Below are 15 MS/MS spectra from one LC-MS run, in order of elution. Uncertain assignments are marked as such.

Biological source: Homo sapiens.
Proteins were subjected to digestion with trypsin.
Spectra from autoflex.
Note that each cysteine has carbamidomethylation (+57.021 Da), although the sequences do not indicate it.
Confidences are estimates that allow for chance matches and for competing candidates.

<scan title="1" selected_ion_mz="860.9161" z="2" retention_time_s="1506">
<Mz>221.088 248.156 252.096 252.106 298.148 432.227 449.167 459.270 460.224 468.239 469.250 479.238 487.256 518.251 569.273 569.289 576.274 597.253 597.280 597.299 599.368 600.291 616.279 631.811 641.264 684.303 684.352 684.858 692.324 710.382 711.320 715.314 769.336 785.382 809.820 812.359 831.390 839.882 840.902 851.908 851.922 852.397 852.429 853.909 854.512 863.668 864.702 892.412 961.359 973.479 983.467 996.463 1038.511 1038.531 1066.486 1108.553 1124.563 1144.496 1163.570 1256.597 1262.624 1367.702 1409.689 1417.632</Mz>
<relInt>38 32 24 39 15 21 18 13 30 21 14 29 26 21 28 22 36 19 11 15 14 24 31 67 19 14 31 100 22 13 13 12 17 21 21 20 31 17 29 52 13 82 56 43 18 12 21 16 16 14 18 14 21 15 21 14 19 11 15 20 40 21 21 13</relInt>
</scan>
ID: [+26.0157]-QGTFHSQQALEYGTK [45%]
Assignments: 852.40: prec-NH3^2+, 851.91: prec-H2O^2+, 248.16: y2, 460.22: b4, 468.24: y4, 812.36: b7, 1124.56: b10, 684.30: b6, 710.38: y6, 597.28: b5

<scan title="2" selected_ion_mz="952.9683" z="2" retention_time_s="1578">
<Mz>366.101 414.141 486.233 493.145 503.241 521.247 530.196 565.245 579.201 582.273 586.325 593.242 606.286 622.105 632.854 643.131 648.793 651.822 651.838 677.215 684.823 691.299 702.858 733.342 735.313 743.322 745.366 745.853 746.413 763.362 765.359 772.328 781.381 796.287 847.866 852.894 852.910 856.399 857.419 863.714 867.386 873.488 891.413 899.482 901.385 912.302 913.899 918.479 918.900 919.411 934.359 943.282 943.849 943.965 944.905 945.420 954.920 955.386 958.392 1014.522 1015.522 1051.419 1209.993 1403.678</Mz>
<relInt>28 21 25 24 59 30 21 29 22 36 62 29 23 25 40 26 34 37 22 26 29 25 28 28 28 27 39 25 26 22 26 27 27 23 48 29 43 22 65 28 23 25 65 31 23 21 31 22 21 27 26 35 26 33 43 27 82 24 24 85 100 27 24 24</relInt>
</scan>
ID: ISGASSPYQPTTEPVSQR [70%]
Assignments: 1015.52: y9 isotope, 1014.52: y9, 891.41: b9, 586.33: y5, 503.24: b6, 852.91: y16^2+, 745.37: y13^2+, 943.97: prec-H2O^2+, 763.36: b8

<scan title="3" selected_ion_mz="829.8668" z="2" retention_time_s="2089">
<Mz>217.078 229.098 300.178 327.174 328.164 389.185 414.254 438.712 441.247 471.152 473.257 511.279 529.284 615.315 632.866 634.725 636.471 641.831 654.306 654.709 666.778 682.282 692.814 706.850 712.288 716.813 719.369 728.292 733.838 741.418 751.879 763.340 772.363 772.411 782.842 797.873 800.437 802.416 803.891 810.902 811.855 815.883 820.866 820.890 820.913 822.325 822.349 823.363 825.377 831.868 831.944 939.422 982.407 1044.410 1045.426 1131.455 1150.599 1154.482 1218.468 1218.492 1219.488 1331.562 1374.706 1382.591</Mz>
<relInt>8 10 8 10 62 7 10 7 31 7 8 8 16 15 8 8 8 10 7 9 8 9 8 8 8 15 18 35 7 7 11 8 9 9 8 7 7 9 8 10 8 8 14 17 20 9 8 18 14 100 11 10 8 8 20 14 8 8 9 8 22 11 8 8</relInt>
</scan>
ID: PMVISSGMQSMDTM[+15.9949]K [45%]; PMVISSGMQSM[+15.9949]DTMK [25%]; PMVISSGM[+15.9949]QSMDTMK [5%]
Too few site-determining ions to place the modification firmly.
Assignments for the first candidate: 328.16: b3, 728.29: y6, 441.25: b4, 615.32: b6, 1131.46: y10, 820.87: prec-H2O^2+, 1331.56: y12, 229.10: b2, 1218.47: y11, 300.18: a3, 1044.41: y9, 1154.48: y11-CH4SO

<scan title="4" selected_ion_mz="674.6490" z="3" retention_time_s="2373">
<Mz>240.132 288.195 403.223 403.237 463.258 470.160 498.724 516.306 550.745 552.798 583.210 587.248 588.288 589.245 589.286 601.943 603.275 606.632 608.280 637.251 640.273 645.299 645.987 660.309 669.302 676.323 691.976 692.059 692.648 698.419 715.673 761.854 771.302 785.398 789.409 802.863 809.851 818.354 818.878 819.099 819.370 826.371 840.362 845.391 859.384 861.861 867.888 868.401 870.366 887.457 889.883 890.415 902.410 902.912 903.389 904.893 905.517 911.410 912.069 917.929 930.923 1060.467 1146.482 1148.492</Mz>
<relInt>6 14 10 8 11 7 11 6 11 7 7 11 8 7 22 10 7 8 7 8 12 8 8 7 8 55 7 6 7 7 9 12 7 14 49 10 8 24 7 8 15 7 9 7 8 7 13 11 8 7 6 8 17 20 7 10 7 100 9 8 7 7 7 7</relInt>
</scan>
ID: SISVNSDHETYLSADDLR [99%]
Order not fixed by the main ion series: S1-I2, S3-V4, N5-S6, E9-Y11, A14-D15, L17-R18
Assignments: 911.41: y16^2+, 676.32: y6, 789.41: y7, 818.35: y14^2+, 589.29: y5, 902.91: y16-NH3^2+, 902.41: y16-H2O^2+, 288.20: y2, 867.89: b16^2+, 403.22: y3, 840.36: b8, 809.85: y14-NH3^2+, 588.29: b6, 859.38: y15-NH3^2+, 660.31: y11^2+

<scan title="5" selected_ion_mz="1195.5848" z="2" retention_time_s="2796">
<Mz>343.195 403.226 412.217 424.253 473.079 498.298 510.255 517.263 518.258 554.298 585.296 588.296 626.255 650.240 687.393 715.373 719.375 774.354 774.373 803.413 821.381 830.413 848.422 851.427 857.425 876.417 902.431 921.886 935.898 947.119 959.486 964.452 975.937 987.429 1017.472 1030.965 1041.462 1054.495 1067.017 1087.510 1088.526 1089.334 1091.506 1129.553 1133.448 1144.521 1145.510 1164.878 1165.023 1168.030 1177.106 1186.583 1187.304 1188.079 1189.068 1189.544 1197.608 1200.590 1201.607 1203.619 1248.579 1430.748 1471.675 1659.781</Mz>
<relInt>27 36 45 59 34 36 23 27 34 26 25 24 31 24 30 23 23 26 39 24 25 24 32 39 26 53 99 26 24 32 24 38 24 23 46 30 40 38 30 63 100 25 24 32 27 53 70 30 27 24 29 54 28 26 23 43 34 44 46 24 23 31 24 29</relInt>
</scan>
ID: LQTVTGSGMSEVIANQGAENVER [90%]
Order not fixed by the main ion series: L1-T3, V4-E11, A14-N15, G17-E19, V21-R23
Assignments: 902.43: y8, 1087.51: y10, 424.25: b4-H2O, 1186.58: prec-H2O^2+, 1200.59: y11, 774.37: y7, 403.23: y3, 343.20: b3, 517.26: y4, 857.43: b9-H2O, 1091.51: b11

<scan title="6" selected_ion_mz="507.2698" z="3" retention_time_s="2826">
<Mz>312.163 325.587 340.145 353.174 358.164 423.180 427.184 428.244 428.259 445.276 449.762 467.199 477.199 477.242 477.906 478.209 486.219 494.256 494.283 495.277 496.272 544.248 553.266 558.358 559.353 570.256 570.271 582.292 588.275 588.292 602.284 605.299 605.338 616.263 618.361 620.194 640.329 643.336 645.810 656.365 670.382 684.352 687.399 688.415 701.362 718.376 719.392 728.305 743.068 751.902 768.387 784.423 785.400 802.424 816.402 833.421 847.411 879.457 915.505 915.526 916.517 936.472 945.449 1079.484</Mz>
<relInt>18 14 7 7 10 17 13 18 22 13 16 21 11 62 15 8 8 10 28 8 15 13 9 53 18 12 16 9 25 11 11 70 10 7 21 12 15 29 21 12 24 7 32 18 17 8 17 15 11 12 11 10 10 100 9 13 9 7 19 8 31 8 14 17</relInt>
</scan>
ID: KGGSFQLN[+0.9840]ELQGLK [90%]
Order not fixed by the main ion series: K1-F5, Q11-K14
Assignments: 802.42: y7, 605.30: b6, 477.24: b5, 558.36: y5, 687.40: y6, 588.28: b6-NH3, 670.38: y6-NH3, 915.51: y8, 428.24: y4-NH3, 312.16: b4-H2O, 701.36: b7-NH3, 445.28: y4, 833.42: b8, 785.40: y7-NH3, 784.42: y7-H2O, 718.38: b7, 486.22: internal QLN[+0.9840]E

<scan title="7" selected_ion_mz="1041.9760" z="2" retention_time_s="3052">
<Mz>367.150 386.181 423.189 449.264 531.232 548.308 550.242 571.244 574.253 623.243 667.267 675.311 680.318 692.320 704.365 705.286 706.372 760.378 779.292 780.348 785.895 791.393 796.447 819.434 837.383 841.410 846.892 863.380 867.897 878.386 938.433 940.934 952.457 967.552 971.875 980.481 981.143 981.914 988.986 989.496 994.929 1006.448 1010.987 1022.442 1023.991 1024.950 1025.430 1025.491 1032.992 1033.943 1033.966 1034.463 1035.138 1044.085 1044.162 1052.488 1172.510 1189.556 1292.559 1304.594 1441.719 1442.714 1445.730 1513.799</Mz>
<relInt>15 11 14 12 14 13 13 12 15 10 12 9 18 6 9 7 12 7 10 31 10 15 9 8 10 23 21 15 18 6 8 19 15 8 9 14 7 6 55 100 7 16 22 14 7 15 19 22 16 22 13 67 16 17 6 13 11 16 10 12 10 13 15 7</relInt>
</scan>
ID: AMEATYINHNFSQQCLR [99%]
Order not fixed by the main ion series: E3-Y6, Q13-R17
Assignments: 1034.46: y8-H2O, 780.35: b7, 940.93: y15^2+, 867.90: y14-NH3^2+, 1006.45: y16^2+, 1032.99: prec-H2O^2+, 1189.56: y9, 791.39: y6, 1052.49: y8, 667.27: b6, 1172.51: y9-NH3, 1292.56: b11, 704.37: y5, 938.43: y7

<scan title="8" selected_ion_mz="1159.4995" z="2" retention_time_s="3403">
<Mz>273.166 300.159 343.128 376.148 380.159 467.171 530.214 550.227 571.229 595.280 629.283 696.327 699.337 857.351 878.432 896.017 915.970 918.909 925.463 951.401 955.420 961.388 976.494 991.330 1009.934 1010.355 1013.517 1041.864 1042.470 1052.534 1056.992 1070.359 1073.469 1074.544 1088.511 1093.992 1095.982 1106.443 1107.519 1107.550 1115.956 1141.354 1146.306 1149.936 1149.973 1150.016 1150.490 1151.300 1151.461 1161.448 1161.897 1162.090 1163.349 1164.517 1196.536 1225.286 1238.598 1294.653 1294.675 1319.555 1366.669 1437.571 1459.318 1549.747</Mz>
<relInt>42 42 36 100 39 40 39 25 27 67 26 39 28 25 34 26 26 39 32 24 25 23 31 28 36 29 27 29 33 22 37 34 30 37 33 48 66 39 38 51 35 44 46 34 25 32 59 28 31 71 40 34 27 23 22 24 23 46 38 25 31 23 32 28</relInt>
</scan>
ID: WIN[+0.9840]DVEDSYGQQWTYEQR [40%]; WINDVEDSYGQ[+0.9840]QWTYEQR [5%]
Too few site-determining ions to place the modification firmly.
Assignments for the first candidate: 595.28: y4, 1150.49: prec-H2O^2+, 530.21: b4, 1106.44: b9-NH3, 696.33: y5, 1009.93: y16^2+, 629.28: b5

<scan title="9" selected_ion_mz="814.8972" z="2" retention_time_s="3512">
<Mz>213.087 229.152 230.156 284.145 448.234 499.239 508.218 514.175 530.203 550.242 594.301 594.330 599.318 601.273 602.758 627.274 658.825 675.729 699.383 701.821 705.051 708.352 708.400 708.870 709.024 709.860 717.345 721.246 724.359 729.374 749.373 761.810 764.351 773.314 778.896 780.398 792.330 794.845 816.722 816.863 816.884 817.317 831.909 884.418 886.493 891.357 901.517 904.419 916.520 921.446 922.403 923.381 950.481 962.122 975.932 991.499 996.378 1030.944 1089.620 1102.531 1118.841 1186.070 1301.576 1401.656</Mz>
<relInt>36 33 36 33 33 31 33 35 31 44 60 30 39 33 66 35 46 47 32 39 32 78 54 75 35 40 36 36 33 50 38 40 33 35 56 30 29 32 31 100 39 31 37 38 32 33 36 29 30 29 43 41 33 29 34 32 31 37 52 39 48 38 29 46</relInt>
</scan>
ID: DADSTEFRPNAPVPL [35%]
Assignments: 602.76: b11^2+, 922.40: b8, 229.15: y2, 1301.58: b12

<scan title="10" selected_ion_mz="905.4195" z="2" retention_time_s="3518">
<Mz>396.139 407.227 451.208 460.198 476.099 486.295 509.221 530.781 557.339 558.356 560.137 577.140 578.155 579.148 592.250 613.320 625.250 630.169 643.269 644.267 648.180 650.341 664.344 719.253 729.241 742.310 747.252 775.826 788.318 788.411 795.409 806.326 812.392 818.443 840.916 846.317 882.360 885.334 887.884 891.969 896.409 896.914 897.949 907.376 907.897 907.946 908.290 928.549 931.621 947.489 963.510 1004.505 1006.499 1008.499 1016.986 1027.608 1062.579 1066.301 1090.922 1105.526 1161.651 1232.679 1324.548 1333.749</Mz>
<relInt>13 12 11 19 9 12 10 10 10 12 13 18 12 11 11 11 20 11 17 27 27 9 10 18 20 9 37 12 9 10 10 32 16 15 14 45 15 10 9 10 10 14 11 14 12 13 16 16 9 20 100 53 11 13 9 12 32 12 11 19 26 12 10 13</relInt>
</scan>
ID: EGGGN[+0.9840]NLYGEEMVQALK [50%]; EGGGNN[+0.9840]LYGEEMVQALK [35%]
Too few site-determining ions to place the modification firmly.
Assignments for the first candidate: 1004.51: y9, 846.32: b9-NH3, 806.33: b8, 947.49: y8, 625.25: b7-H2O, 643.27: b7, 812.39: y15^2+, 818.44: y7, 896.91: prec-NH3^2+, 558.36: y5, 896.41: prec-H2O^2+, 788.32: b8-H2O

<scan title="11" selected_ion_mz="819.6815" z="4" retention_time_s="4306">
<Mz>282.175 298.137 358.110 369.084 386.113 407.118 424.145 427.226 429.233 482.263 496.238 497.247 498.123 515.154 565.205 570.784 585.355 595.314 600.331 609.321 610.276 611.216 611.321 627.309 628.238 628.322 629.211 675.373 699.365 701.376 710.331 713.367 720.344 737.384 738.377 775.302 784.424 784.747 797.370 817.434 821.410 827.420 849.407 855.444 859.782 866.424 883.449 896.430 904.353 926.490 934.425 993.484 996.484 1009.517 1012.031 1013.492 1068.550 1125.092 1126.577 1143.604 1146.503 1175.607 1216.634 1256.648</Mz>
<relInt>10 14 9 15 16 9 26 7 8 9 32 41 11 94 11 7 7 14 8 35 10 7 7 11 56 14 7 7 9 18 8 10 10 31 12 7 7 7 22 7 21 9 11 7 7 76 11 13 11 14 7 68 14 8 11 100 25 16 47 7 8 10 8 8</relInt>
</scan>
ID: LSVEAQAQVTLN[+0.9840]GVSKPEAVLFPVSDWHPR [80%]
Assignments: 993.48: y8, 497.25: y8^2+, 1068.55: y19^2+, 797.37: y6, 1125.09: y20^2+, 298.14: internal PEA, 595.31: y4, 926.49: b9, 628.32: b6, 896.43: y7, 883.45: y24^3+, 1012.03: b20^2+, 1175.61: y21^2+, 827.42: b8, 482.26: b5-H2O, 699.37: b7, 710.33: y5, 1216.63: y22-NH3^2+, 600.33: a6, 429.23: b4, 1009.52: b10-H2O, 859.78: y23^3+, 427.23: internal QAQV, 570.78: y9^2+

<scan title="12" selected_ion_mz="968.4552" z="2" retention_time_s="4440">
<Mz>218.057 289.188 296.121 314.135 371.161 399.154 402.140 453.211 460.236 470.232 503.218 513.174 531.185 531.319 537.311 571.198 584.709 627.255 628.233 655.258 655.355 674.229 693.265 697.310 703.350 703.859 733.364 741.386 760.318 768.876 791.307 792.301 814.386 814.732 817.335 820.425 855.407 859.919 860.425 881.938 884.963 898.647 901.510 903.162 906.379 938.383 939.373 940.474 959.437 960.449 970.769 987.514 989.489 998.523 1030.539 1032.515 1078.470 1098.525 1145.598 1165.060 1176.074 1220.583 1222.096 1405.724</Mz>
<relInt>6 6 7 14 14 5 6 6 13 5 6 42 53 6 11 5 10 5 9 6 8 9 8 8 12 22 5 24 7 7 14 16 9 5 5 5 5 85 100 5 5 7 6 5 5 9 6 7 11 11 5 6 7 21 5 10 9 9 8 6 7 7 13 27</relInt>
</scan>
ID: GCPSEPYFGSLSALVSQH [99%]
Order not fixed by the main ion series: G1-C2, P3-S4, G9-L11, S12-L14, S16-H18
Assignments: 860.43: y16^2+ isotope, 859.92: y16^2+, 531.19: b5, 513.17: b5-H2O, 1405.72: y13, 741.39: y7, 998.52: y10, 791.31: b7, 314.14: internal PSE, 371.16: y3, 703.35: y13^2+, 959.44: prec-H2O^2+, 628.23: b6, 938.38: b8, 1145.60: y11, 296.12: internal PSE-H2O, 218.06: b2, 453.21: y4-NH3, 402.14: b4, 470.23: y4

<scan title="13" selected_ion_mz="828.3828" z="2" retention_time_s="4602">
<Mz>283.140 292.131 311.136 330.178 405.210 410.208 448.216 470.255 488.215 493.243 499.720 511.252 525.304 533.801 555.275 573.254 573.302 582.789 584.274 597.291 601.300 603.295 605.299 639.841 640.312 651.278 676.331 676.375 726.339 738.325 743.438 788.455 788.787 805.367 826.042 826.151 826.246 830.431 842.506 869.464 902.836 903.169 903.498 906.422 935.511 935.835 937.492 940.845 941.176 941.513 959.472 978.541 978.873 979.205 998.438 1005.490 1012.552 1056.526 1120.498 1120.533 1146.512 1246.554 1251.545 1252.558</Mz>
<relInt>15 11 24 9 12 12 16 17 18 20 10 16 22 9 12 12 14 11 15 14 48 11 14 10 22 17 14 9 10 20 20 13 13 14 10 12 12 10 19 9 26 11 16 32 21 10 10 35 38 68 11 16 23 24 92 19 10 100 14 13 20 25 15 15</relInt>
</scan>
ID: FGSLMDVTEEVWDK [45%]; FGSIMDVTEEVWDK [45%]
These differ only by I and L, which have the same mass.
Assignments for the first candidate: 906.42: y7, 1005.49: y8, 651.28: b6, 448.22: y3, 1252.56: y10 isotope, 1251.55: y10, 676.33: y5, 805.37: y6, 1120.53: y9, 405.21: b4, 292.13: b3, 726.34: y12^2+

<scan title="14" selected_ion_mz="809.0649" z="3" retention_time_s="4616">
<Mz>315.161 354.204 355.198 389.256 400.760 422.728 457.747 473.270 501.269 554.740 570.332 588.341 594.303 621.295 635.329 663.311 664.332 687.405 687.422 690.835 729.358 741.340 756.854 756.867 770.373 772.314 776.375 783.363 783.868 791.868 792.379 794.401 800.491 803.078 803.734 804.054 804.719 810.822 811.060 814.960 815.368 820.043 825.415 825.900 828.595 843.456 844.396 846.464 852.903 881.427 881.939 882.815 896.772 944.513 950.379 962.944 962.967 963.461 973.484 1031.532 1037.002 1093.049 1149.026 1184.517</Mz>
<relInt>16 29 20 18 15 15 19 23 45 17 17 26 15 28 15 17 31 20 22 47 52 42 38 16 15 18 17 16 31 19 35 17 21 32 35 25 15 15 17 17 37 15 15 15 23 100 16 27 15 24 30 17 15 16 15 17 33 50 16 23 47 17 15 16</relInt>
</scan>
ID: [+26.0157]-VDLFYLHMPDHSTPVEETLR [90%]
Order not fixed by the main ion series: V1-D2, L6-H7, P9-H11, P14-E17, T18-R20
Assignments: 843.46: y7, 963.46: y16^2+ isotope, 690.84: y12^2+, 501.27: b4, 741.34: b12^2+, 962.97: y16^2+, 803.08: prec-H2O^3+, 664.33: b5, 354.20: b3, 881.43: y15^2+, 1031.53: y9, 457.75: b7^2+, 791.87: b13^2+, 389.26: y3, 1093.05: y18^2+, 315.16: y5-H2O^2+, 944.51: y8

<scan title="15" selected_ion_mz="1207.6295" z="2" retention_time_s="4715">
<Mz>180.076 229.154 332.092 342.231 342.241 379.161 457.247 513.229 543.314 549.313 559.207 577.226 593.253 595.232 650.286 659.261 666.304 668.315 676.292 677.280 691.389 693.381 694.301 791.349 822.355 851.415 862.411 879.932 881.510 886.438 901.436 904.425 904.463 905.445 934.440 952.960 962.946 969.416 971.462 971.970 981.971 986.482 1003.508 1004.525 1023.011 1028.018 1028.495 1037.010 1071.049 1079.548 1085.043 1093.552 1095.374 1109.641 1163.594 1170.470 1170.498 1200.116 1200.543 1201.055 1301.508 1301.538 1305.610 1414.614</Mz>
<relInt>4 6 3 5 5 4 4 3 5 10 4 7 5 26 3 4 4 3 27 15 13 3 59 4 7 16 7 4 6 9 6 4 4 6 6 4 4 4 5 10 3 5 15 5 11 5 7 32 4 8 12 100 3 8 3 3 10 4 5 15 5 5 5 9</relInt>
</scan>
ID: GHLQIAACPNQDPLQGTTGLIPL [90%]
Order not fixed by the main ion series: G1-I5, P9-D12, P13-T17, T18-L20, P22-L23
Assignments: 1093.55: b21^2+, 1037.01: b20^2+, 851.42: b8, 691.39: b7, 1085.04: b21-NH3^2+, 549.31: b5, 971.97: b19-NH3^2+, 1109.64: y11, 1028.50: b20-NH3^2+, 229.15: y2, 901.44: b17^2+, 881.51: y9-H2O, 1305.61: b12, 971.46: b19-H2O^2+, 342.24: y3, 1028.02: b20-H2O^2+